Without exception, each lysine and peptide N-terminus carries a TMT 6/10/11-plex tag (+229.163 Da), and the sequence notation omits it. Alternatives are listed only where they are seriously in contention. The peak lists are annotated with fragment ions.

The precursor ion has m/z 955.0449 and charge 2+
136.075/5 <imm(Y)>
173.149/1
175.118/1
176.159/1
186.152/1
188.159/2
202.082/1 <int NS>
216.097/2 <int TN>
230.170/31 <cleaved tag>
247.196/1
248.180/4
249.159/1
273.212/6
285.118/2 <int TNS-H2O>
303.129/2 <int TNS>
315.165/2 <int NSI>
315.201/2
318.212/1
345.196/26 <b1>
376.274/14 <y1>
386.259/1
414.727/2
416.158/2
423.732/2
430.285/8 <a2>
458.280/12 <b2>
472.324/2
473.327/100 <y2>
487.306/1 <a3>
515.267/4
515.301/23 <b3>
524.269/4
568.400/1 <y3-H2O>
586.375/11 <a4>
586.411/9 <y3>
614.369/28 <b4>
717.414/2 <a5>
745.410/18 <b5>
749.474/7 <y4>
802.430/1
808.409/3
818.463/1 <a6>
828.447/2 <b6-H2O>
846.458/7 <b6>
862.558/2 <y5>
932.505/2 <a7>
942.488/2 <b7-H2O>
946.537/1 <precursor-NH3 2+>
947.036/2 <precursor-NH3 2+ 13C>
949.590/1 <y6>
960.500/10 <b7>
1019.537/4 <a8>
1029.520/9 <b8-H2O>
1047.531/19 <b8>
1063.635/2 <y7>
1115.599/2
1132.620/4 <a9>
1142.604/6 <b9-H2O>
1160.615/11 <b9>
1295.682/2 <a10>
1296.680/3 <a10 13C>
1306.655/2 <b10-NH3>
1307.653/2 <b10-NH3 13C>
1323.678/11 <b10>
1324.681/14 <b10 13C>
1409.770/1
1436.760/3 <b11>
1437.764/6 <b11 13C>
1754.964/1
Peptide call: DIGVMTNSIYIPK (very strong)
Formula: C81[13C]8H147N17[15N]2O24S | Theoretical neutral mass: 1908.0796 Da | Precursor error: -2.3 ppm | Explained intensity: 90% | Bonds covered: 12 of 12 | Source protein: V-type proton ATPase catalytic subunit A isoform 1 (Vha68-1, P48602) | Taxon: Drosophila melanogaster | Neutral mass: 1908.075 Da | Residues whose order the peaks leave open: none

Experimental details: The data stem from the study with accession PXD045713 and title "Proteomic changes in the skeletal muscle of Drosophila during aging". Organism of origin: Drosophila melanogaster. Conditions of this sample: run type: fraction series; strain: w1118; material: thorax (skeletal muscle), male; mixed conditions: age 1 week and 8 weeks; fraction: 3. Digestion of the proteins employed trypsin. Mass spectrometer: Orbitrap Fusion. Fragmentation method: HCD.